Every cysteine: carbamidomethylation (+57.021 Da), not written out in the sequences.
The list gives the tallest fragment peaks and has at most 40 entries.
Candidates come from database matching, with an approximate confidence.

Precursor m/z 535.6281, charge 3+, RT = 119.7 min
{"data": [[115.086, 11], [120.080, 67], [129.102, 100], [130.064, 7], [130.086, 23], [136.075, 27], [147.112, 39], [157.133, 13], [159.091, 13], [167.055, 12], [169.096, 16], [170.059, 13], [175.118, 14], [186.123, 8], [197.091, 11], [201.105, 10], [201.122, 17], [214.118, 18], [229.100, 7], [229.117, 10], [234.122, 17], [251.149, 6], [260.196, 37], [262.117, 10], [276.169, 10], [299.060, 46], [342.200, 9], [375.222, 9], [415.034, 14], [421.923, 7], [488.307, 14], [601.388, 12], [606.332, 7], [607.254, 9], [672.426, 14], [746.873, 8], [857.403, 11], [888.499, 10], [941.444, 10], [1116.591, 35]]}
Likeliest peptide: VNFKPMSEALLDIK, probability 99%
Formula: C73H121N17O21S; Mass error: -1.2 ppm; Bond coverage: 9 of 13
Fragment ions: y1-H2O 129.102; imm. F 120.080; y1 147.112; y2 260.196; y10 1116.591; y1-NH3 130.086; b2 214.118; int. NF-CO 234.122; int. LD-CO 201.122; y4 488.307; y6 672.426; y5 601.388; b2-NH3 197.091; int. PM-CO 201.105; int. LD 229.117; int. NF 262.117; y8 888.499; int. FK 276.169; int. LLD 342.200; y3 375.222; a2 186.123; int. PM 229.100

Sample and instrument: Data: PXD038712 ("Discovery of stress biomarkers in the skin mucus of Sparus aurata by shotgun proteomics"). This sample is of Sparus aurata origin. Recorded for this sample: material: skin mucus; treatment: hypoxia. Cleavage enzyme: trypsin. The data come from Q Exactive.